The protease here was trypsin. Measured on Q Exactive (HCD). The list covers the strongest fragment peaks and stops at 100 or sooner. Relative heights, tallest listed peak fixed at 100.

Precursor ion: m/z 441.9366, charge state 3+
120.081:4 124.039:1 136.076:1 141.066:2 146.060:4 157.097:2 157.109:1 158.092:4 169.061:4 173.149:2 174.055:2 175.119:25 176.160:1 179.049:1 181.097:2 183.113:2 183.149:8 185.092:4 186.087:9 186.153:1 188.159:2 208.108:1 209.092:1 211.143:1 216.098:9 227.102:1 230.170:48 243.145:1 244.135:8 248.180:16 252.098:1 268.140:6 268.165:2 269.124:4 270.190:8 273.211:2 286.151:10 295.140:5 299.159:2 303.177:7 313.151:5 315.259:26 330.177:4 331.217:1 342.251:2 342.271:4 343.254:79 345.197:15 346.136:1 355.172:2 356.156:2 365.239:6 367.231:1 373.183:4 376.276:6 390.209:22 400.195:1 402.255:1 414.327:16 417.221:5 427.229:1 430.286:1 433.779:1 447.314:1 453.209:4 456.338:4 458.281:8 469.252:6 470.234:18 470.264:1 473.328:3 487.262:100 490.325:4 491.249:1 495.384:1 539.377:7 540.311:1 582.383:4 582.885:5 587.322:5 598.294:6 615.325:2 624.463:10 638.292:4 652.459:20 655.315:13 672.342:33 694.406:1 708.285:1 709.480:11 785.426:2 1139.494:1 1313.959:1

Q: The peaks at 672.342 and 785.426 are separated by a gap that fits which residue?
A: Taking the difference yields 113.084, in agreement with leucine or isoleucine (L/I), residue mass 113.084.

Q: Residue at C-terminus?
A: The residue is arginine (R).

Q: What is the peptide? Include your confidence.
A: [TMT6plex]-IVPIGQPSQR
Chance of being right: 99%

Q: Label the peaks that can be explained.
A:
ion	m/z
y1 +R	175.119
y2 +Q	303.177
y3 +S	390.209
y4 +P	487.262
y4^2+	244.135
y5 +Q	615.325
y6 +G	672.342
y7 +I	785.426
b1 +[TMT6plex]-I	343.254
b3 +VP	539.377
b4 +I	652.459
b5 +G	709.480
y1-H2O	157.109
y1-NH3	158.092
y2-NH3	286.151
y3-NH3	373.183
y4-H2O	469.252
y4-NH3	470.234
y5-NH3	598.294
y5-H2O^2+	299.159
y6-NH3	655.315
a1	315.259
a2	414.327
a4	624.463
internal-PS-CO	157.097
internal-PI-CO	183.149
internal-PS	185.092
internal-GQ	186.087
internal-PI	211.143
internal-SQ	216.098
internal-PIG	268.165
internal-QPS-H2O	295.140
internal-QPS	313.151
internal-VPIG	367.231
cleaved tag	230.170

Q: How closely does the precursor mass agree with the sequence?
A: That is an error of +0.5 ppm, since the calculated m/z is 441.9364.